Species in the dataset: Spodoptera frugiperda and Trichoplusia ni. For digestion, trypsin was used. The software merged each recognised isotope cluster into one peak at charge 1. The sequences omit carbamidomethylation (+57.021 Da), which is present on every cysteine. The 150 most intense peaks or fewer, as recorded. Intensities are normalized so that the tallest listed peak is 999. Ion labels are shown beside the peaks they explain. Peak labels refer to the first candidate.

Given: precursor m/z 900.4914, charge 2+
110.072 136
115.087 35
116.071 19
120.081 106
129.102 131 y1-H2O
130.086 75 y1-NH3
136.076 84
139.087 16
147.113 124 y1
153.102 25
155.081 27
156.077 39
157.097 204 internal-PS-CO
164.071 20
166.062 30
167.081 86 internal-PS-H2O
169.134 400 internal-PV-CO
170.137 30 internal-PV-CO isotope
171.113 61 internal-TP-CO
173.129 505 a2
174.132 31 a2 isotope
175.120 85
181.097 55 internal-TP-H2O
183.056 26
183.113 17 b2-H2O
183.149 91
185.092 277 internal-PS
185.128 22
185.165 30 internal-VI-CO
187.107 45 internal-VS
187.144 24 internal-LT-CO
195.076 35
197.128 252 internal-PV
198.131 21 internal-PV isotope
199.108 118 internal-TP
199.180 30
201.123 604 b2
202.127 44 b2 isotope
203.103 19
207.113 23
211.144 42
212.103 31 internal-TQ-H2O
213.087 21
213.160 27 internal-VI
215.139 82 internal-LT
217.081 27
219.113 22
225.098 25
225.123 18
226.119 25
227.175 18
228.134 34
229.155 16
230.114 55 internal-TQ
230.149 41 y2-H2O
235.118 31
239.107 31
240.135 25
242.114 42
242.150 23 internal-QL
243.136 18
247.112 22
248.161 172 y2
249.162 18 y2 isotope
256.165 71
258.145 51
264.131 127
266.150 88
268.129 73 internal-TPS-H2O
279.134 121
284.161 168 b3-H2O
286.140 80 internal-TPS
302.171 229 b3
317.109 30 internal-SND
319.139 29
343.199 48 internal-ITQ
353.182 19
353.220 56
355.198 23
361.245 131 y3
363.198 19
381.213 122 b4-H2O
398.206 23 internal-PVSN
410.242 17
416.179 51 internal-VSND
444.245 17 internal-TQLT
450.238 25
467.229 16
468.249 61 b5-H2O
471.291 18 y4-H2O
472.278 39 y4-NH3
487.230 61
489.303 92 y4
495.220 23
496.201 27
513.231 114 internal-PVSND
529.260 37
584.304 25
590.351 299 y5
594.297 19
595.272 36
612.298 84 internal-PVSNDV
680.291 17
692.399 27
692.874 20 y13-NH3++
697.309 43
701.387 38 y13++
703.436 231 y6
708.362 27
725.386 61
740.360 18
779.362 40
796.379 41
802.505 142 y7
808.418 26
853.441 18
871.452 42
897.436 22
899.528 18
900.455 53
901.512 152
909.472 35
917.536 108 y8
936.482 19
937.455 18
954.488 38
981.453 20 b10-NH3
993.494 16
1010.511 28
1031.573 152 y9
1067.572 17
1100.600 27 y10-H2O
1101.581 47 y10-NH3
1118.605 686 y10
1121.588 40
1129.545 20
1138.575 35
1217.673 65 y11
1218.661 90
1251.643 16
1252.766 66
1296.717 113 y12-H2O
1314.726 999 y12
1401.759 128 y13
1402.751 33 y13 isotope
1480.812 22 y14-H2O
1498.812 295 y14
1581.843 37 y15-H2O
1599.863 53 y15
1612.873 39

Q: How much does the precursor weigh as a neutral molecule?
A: The neutral mass is 1798.968 Da, from (m/z − 1.00728) × 2.

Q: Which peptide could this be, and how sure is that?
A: SLTPSPVSNDVITQLTK [confident, 99%]

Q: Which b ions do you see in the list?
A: b2 and b3.